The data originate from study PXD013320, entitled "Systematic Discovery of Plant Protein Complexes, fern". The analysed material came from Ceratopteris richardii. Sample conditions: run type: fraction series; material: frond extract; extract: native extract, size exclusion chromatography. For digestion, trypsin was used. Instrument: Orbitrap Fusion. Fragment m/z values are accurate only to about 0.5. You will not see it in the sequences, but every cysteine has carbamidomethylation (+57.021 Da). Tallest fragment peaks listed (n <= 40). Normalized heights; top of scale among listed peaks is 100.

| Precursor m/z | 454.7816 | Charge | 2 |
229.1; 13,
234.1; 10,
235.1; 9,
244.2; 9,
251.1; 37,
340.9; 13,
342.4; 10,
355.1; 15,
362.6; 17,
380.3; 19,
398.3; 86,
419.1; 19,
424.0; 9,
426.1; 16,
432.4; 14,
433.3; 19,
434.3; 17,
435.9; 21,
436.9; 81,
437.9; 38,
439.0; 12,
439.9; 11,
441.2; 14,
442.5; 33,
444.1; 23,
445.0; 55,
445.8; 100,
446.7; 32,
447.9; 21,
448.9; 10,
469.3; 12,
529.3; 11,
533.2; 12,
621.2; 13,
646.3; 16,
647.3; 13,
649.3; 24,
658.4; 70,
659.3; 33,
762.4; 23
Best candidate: LHEGIVIK
Posterior probability: 99%
Chemical formula: C42H73N11O11
Monoisotopic mass: 907.5491 Da
Precursor error: -0.5 ppm
Intensity explained: 40%
Bond coverage: 5 of 7
Protein: aspartyl aminopeptidase (KP509_02G090200, A0A8T2V8I4)
Position in protein: 450-457
Residues the ladder does not order: G4-V6
Identified fragments: {"445.8": "parent-H2O++", "398.3": "y7++", "658.4": "y6+", "251.1": "b2+", "659.3": "y6+ 13C", "649.3": "b6+", "762.4": "b7+", "419.1": "b4-H2O+", "529.3": "y5+"}